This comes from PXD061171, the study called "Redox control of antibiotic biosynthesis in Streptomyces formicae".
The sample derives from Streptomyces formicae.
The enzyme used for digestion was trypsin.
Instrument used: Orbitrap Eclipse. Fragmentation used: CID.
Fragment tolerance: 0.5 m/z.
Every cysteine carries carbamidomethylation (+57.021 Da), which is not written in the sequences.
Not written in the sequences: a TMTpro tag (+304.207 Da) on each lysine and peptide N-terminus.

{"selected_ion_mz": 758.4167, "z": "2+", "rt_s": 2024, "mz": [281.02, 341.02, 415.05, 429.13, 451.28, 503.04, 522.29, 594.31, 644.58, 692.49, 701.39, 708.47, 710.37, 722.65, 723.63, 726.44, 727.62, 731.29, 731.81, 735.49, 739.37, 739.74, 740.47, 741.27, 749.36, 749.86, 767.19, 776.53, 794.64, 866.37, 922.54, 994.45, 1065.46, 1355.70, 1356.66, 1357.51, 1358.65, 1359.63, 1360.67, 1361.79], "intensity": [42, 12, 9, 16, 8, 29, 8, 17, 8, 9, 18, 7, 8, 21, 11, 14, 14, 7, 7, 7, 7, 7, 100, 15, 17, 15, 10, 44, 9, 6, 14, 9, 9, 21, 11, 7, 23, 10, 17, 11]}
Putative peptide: SSDNSAQAK
Reliability: 90%
Mods: only the fixed ones | Error: +0.2 ppm | Share of listed intensity explained: 14% | Bond coverage: 5 of 8 | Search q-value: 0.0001 | Protein: DNA topoisomerase (ATP-hydrolyzing) (KY5_5972c, A0A291QGQ2) | Protein positions: 411-419 | Taxon: Streptomyces formicae | Observed mass: 1514.819 Da | Residues the ladder does not order: S1-D3, S5-A6
Matched peaks: 522.29: y2 | 594.31: b3 | 708.47: b4 | 749.36: p-18^2+ | 866.37: b6 | 922.54: y6 | 994.45: b7 | 1065.46: b8